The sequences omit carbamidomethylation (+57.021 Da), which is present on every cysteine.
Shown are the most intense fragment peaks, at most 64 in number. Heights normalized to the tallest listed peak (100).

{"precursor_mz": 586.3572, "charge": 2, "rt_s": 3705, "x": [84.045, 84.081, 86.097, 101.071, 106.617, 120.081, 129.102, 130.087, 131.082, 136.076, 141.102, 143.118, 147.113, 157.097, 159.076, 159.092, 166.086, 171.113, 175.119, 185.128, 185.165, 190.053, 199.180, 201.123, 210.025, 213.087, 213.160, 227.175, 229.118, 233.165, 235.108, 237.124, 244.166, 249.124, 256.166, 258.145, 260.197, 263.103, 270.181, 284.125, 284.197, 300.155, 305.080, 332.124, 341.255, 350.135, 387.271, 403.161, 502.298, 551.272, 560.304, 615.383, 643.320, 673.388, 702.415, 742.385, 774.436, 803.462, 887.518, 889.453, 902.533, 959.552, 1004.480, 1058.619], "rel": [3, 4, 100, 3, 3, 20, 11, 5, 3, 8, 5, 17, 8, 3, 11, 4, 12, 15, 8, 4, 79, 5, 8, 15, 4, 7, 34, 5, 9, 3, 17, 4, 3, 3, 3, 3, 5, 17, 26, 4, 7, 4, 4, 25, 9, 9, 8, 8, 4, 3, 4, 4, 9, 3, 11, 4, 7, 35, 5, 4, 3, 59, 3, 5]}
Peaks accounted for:
  175.119 y1 +R
  387.271 y3 +IV
  502.298 y4 +D
  615.383 y5 +L
  702.415 y6 +S
  803.462 y7 +T
  902.533 y8 +V
  959.552 y9 +G
  1058.619 y10 +V
  213.160 b2 +IV
  270.181 b3 +G
  185.165 a2
  129.102 int(VG-28)
  157.097 int(VG)
  201.123 int(VT)
  229.118 int(LD)
  256.166 int(VGV)
  258.145 int(GVT)
  86.097 immonium L/I
Putative peptide: IVGVTSLDIVR
Confidence: firm, 99%
Chemical formula: C52H94N14O16; Precursor mass error: +2.2 ppm; Matched intensity: 57%; Backbone bonds with an ion: 9 of 10; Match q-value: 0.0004; Precursor neutral mass: 1170.700 Da; Order not fixed by the main ion series: I9-V10
Another precursor seems to contribute: APDFVFYASR, 2+, precursor 586.79. Ions: b3 284.125, y5 643.320, y6 742.385, y7 889.453, y8 1004.480

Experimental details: Digested with trypsin. Spectra were acquired by HCD fragmentation; the instrument was Q Exactive.